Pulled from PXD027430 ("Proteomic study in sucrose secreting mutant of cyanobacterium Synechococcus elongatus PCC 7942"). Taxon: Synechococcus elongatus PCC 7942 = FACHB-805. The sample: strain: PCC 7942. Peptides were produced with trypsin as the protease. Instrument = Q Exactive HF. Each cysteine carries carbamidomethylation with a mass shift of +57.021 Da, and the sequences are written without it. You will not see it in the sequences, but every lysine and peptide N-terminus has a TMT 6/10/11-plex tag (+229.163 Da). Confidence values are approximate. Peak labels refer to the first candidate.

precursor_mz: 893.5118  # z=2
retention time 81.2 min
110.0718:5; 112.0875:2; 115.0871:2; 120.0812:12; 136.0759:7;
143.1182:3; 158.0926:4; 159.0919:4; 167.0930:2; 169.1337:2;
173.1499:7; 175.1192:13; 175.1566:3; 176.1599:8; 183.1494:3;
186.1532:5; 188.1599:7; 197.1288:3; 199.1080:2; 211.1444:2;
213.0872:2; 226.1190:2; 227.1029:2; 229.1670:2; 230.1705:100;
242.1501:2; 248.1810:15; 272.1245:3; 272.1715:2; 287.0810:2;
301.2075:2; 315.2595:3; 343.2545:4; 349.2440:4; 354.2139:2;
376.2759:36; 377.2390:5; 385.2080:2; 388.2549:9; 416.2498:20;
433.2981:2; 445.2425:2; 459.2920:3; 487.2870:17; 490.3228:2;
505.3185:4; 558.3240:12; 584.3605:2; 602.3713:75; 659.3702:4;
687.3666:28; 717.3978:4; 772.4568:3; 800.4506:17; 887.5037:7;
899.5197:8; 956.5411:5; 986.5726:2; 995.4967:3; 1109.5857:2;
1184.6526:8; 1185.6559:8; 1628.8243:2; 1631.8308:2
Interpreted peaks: tag ion 230.1705; y3 602.3713; y1 376.2759; b4 687.3666; b1 416.2498; b5 800.4506; b2 487.2870; b3 558.3240; a1 388.2549; b9 isotope 1185.6559; b9 1184.6526; b6 899.5197; y6 887.5037; b7 956.5411; y4 717.3978; a4 659.3702; immonium W 159.0919; y2 505.3185; a2 459.2920; a5 772.4568; internal-AAE 272.1245; y7 986.5726; internal-PE 227.1029; internal-AAEL 385.2080; y3-H2O 584.3605; internal-DP 213.0872; internal-PE-CO 199.1080
Best match: WAAELVGLDPEK
Est. probability: 99%
Modifications: only the fixed ones
Theoretical neutral mass: 1785.0078 Da
Share of listed intensity explained: 72%
Source protein: Signal peptide peptidase A. Serine peptidase. MEROPS family S49 (Synpcc7942_1916, Q31LX3)
Residues: 214-225
Neutral mass: 1785.009 Da